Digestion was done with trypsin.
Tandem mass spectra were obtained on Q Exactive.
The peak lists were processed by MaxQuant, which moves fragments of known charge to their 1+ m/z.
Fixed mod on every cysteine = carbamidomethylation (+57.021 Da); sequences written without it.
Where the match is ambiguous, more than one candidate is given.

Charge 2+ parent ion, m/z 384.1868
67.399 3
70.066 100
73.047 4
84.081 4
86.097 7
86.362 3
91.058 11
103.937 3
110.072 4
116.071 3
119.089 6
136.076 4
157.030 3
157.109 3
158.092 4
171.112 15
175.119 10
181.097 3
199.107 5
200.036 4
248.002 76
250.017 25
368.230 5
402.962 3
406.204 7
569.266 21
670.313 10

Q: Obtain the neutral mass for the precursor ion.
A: With 1.00728 as the proton mass, (m/z − 1.00728) × 2 = 766.359 Da.

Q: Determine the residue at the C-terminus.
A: The residue is arginine (R).

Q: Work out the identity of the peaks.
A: immonium P (70.07); immonium Y (136.08); y(1)-H2O (157.11); y(1)-NH3 (158.09); a(2) (171.11); y(1) (175.12); b(2)-H2O (181.10); b(2) (199.11); y(4) (406.20); y(5) (569.27); y(6) (670.31)

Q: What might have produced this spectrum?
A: PTYGSSR
Probability: 98%

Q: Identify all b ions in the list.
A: b2.